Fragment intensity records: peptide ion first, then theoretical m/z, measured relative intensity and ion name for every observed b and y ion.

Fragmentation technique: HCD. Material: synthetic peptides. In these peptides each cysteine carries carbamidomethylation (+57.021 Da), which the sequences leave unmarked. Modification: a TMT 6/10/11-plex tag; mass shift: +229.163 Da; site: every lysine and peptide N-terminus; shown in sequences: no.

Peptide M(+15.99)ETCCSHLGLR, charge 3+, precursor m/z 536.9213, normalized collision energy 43
458.309:100 (y4)
345.224:83 (y3)
175.119:79 (y1)
595.367:45 (y5)
682.399:41 (y6)
298.187:25 (y5²⁺)
842.430:25 (y7)
607.296:20 (b3)
506.248:18 (b2)
377.206:12 (b1)
501.734:9 (y8²⁺)
288.203:8 (y2)
1002.461:7 (y8)
421.719:5 (y7²⁺)
767.327:5 (b4)
341.703:4 (y6²⁺)
927.357:4 (b5)
552.258:3 (y9²⁺)
576.228:3 (b7²⁺)
1103.508:3 (y9)

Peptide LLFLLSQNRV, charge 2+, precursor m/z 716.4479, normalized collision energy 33
343.254:100 (b1)
456.338:65 (b2)
1089.641:54 (y9)
657.908:51 (b9²⁺)
603.407:46 (b3)
976.557:42 (y8)
829.575:31 (b5)
603.321:22 (y5)
916.607:14 (b6)
516.289:7 (y4)
274.187:5 (y2)
388.230:5 (y3)
1044.666:5 (b7)
1158.708:3 (b8)

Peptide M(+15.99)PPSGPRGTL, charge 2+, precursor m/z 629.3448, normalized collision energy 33
377.206:100 (b1)
881.484:97 (y9)
441.246:21 (y9²⁺)
484.763:18 (b7²⁺)
715.365:9 (b5)
784.431:9 (y8)
600.346:8 (y6)
563.797:7 (b9²⁺)
658.343:6 (b4)
233.150:4 (y2)
543.325:3 (y5)
687.378:3 (y7)
132.102:2 (y1)
272.166:2 (y5²⁺)
290.171:2 (y3)
392.719:2 (y8²⁺)
474.258:2 (b2)
513.274:2 (b8²⁺)
571.311:1 (b3)

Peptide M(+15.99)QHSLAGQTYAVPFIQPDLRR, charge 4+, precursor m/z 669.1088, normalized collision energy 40
365.181:100 (b4²⁺)
175.119:83 (y1)
571.327:83 (y9²⁺)
321.665:56 (b3²⁺)
444.304:36 (y3)
656.384:35 (y5)
1141.648:35 (y9)
505.264:25 (b2)
916.494:24 (y16²⁺)
457.242:22 (b6²⁺)
421.723:21 (b5²⁺)
600.306:17 (b9²⁺)
620.862:17 (y10²⁺)
788.436:16 (y13²⁺)
880.976:16 (y15²⁺)
549.782:15 (b8²⁺)
642.323:15 (b3)
737.912:15 (y12²⁺)
222.656:13 (y3²⁺)
729.355:11 (b4)
784.442:11 (y6)
377.206:10 (b1)
485.753:10 (b7²⁺)
897.526:9 (y7)
717.356:8 (b11²⁺)
842.439:8 (b5)
913.476:8 (b6)
522.801:7 (y8²⁺)
970.498:7 (b7)
1044.595:7 (y8)
1098.556:7 (b8)
328.696:6 (y5²⁺)
381.221:6 (y9³⁺)
973.036:6 (y17²⁺)
1016.552:6 (y18²⁺)
262.152:4 (y6³⁺)
331.220:4 (y2)
449.267:4 (y7²⁺)
611.332:4 (y16³⁺)
392.725:3 (y6²⁺)

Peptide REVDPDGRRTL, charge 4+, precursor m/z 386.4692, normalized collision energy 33
365.208:100 (b4²⁺)
301.690:72 (y5²⁺)
471.248:36 (b6²⁺)
407.730:24 (y7²⁺)
258.161:6 (b2²⁺)
413.735:4 (b5²⁺)
307.695:3 (b3²⁺)
193.639:2 (b1²⁺)
389.251:2 (y3)
729.409:2 (b4)
132.102:1 (y1)
195.129:1 (y3²⁺)
359.204:1 (y6²⁺)
465.244:1 (y8²⁺)

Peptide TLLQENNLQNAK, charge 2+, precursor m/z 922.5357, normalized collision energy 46
331.218:100 (b1)
444.302:78 (b2)
557.386:38 (b3)
376.276:26 (y1)
447.313:19 (y2)
685.445:19 (b4)
561.356:11 (y3)
814.487:11 (b5)
928.530:7 (b6)
1042.573:7 (b7)
689.414:6 (y4)
802.498:3 (y5)
916.541:1 (y6)
1155.657:1 (b8)

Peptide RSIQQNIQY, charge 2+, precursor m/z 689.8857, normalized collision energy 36
478.777:100 (b6²⁺)
956.547:47 (b6)
599.349:27 (b8²⁺)
535.319:26 (b7²⁺)
421.756:19 (b5²⁺)
1069.632:11 (b7)
842.505:10 (b5)
714.446:9 (b4)
182.081:5 (y1)
310.140:5 (y2)
357.727:5 (b4²⁺)
586.387:4 (b3)
386.271:3 (b1)
473.303:3 (b2)
1197.690:2 (b8)

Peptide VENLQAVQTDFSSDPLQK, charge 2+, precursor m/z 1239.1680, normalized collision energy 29
714.471:100 (y4)
1763.865:36 (b14)
983.572:28 (b7)
884.504:24 (b6)
813.467:20 (b5)
376.276:16 (y1)
1150.631:16 (y8)
1327.706:16 (b10)
1494.764:16 (y11)
504.334:12 (y2)
685.408:12 (b4)
1111.631:12 (b8)
329.239:8 (b1)
458.281:8 (b2)
572.324:8 (b3)
1003.562:8 (y7)
1265.657:8 (y9)
1366.705:8 (y10)
1593.832:8 (y12)
1664.869:8 (y13)
829.498:4 (y5)
916.530:4 (y6)
1212.679:4 (b9)
1474.774:4 (b11)
1561.806:4 (b12)

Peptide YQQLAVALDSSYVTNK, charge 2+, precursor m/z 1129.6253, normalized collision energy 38
833.472:100 (b5)
649.351:86 (b3)
762.435:69 (b4)
393.234:58 (b1)
376.276:57 (y1)
591.366:57 (y3)
521.292:56 (b2)
932.540:51 (b6)
490.319:36 (y2)
1003.577:29 (b7)
1027.562:26 (y7)
690.435:24 (y4)
1231.688:12 (b9)
853.498:11 (y5)
1142.589:11 (y8)
1326.710:10 (y10)
940.530:9 (y6)
1116.661:8 (b8)
1255.673:8 (y9)
1425.779:6 (y11)
1496.816:5 (y12)